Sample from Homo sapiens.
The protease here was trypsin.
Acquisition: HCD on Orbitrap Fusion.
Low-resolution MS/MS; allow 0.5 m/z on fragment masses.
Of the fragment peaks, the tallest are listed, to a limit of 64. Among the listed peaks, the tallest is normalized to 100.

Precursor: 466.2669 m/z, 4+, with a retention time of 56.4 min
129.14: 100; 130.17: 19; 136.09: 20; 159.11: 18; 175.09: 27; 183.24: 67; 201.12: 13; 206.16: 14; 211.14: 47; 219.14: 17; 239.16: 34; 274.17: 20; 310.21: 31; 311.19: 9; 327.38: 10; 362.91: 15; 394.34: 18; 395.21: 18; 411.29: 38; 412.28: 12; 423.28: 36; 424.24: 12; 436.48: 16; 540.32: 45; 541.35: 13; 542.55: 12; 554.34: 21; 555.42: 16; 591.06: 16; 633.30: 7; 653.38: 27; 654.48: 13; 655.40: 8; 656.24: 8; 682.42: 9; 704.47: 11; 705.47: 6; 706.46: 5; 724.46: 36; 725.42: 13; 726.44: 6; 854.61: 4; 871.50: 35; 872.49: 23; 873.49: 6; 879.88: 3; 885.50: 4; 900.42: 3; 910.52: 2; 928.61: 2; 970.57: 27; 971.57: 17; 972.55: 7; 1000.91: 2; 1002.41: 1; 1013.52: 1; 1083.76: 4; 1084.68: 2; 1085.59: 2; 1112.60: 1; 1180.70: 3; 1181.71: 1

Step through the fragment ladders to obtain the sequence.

From precursor m/z 466.2669 and charge 4+, the neutral mass comes to 1861.038 Da.

y series from the C-terminal end, starting value H2O + H+ (19.018):
y1 175.09: +156.07 = R
y2 274.17: +99.08 = V
y3 411.29: +137.12 = H
y4 540.32: +129.03 = E
y5 653.38: +113.06 = L/I
y6 724.46: +71.08 = A
y7 871.50: +147.04 = F
y8 970.57: +99.07 = V
y9 1083.76: +113.19 = L/I
y10 1180.70: +96.94 = P
The last y ion falls 681.35 short of MH+, which corresponds to unidentified residues

Take a proton (1.007) as the start and read the b series from the N-terminus:
b2 239.16: +238.15 = perhaps H + T (order unknown)
b3 310.21: +71.05 = A
b4 423.28: +113.07 = L/I
b5 554.34: +131.06 = M
b6 682.42: +128.08 = K/Q

Sequence with mass gaps: [238.15 Da]ALM(K/Q)PLVFALEHVR. L stands for leucine or isoleucine, which have the same mass.

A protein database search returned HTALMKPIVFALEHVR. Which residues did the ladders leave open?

238.15: HT, 238.107 by calculation
Calculated mass 1861.040 Da; observed 1861.038 Da.

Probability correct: 99%
Fragment ions:
mz,ion
175.09,y1
274.17,y2
411.29,y3
206.16,y3^2
540.32,y4
653.38,y5
327.38,y5^2
724.46,y6
362.91,y6^2
871.50,y7
436.48,y7^2
970.57,y8
1083.76,y9
1180.70,y10
591.06,y10^2
239.16,b2
310.21,b3
423.28,b4
554.34,b5
682.42,b6
211.14,a2
394.34,y10^3 or y3-NH3
412.28,y3 iso1
424.24,b4 iso1
541.35,y4 iso1
654.48,y5 iso1
725.42,y6 iso1
872.49,y7 iso1
971.57,y8 iso1
1084.68,y9 iso1
1181.71,y10 iso1